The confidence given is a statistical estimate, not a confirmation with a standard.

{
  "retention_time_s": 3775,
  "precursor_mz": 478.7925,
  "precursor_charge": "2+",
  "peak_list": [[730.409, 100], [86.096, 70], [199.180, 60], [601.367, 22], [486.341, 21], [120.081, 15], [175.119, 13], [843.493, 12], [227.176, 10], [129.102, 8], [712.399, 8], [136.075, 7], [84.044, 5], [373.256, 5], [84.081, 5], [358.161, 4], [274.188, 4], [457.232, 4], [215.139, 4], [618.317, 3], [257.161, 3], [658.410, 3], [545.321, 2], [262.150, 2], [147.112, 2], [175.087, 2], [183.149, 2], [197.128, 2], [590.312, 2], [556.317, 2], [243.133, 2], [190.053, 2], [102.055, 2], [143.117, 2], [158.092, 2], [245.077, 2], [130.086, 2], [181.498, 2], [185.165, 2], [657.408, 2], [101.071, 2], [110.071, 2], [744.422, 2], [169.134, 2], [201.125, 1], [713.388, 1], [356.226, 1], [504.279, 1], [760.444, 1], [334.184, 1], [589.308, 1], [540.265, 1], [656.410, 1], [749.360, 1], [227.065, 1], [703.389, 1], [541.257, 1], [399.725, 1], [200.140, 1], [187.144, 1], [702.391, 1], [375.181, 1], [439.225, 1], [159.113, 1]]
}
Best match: LIEDLVVR
Match probability: 0.99
Modifications: none
Mass error: +0.2 ppm
Cleavages seen: 7 of 7
Observed mass: 955.570 Da
Ion assignments: 84.044 (imm(E-H2O)) | 86.096 (imm(L/I)) | 102.055 (imm(E)) | 158.092 (y1-NH3) | 175.119 (y1) | 199.180 (a2) | 215.139 (internal IE-CO) | 227.065 (internal ED-H2O) | 227.176 (b2) | 243.133 (internal IE) | 245.077 (internal ED) | 257.161 (y2-NH3) | 274.188 (y2) | 356.226 (y3-NH3) | 358.161 (internal IED) | 373.256 (y3) | 457.232 (internal EDLV) | 486.341 (y4) | 601.367 (y5) | 712.399 (y6-H2O) | 713.388 (y6-NH3) | 730.409 (y6) | 843.493 (y7)

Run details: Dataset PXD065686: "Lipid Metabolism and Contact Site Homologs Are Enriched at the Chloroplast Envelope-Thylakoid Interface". Taxon: Lathyrus oleraceus. Sample conditions: material: chloroplast membrane fraction; extract: sucrose gradient membrane fraction, in-gel tryptic digest. The digestion used trypsin. These spectra were measured on Orbitrap Eclipse.